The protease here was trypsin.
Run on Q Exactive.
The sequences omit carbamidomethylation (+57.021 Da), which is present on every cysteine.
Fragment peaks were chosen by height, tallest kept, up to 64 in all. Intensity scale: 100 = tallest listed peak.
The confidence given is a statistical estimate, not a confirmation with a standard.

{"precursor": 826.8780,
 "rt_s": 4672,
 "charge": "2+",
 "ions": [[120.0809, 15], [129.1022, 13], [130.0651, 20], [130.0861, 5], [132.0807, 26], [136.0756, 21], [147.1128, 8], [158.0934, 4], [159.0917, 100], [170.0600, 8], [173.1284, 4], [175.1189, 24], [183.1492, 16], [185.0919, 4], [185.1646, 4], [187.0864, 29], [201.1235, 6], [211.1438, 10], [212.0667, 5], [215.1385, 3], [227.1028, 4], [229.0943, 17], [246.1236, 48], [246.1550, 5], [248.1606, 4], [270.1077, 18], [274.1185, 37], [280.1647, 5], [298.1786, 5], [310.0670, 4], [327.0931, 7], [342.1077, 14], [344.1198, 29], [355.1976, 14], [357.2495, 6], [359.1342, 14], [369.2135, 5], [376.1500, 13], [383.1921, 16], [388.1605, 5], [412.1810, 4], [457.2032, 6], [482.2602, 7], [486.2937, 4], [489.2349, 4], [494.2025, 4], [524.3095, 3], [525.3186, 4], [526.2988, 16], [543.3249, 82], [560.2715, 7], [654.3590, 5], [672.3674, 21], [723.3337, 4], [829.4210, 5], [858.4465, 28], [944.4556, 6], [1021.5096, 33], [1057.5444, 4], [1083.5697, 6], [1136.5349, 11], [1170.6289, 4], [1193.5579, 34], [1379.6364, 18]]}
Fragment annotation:
imm(Y)	136.0756
y1-NH3	158.0934
imm(W)	159.0917
SL-CO internal	173.1284
y1	175.1189
PS internal	185.0919
SL internal	201.1235
EP internal	227.1028
a2	246.1236
y2	246.1550
b2	274.1185
PSL-H2O internal	280.1647
PSL internal	298.1786
WGD internal	359.1342
PSLA internal	369.2135
y5-H2O	525.3186
y5-NH3	526.2988
y5	543.3249
y6-H2O	654.3590
y6	672.3674
y7	858.4465
y8	1021.5096
y9	1136.5349
y10	1193.5579
y11	1379.6364
First choice: SWWGDYWEPSLAR (very high)
Mods: none | Calculated monoisotopic mass: 1651.7419 Da | Mass error: -0.3 ppm | Bonds covered: 9 of 12 | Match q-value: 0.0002 | Observed mass: 1651.741 Da